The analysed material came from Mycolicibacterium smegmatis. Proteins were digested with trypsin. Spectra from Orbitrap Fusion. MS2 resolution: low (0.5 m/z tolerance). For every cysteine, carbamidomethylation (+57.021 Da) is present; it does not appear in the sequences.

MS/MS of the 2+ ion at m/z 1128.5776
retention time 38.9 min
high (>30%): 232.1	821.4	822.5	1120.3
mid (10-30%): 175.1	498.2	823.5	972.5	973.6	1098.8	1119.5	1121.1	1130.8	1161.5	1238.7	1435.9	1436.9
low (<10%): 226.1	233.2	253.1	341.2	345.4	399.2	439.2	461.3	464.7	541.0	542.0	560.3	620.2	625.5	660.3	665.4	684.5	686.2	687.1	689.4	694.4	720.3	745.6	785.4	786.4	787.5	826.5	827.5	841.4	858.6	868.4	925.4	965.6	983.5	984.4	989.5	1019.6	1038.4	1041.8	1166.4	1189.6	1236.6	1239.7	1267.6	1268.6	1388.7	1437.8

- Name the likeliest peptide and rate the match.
  IRETIAALGGLPGADHGEHEGR (99%)

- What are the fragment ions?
  m/z 821.4: y7
m/z 232.1: y2
m/z 822.5: y7 isotope
m/z 175.1: y1
m/z 498.2: y4
m/z 1119.5: parent-H2O++
m/z 1435.9: b15
m/z 1161.5: y11
m/z 965.6: b10-NH3
m/z 253.1: b2-NH3
m/z 989.5: y9-H2O
m/z 684.5: b6
m/z 399.2: b3
m/z 1388.7: y14
m/z 925.4: b9

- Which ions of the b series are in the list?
  b3, b6, b9 and b15.

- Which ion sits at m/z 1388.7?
  The peak at m/z 1388.7 is y14: the last 14 residues (GGLPGADHGEHEGR), charge 1+.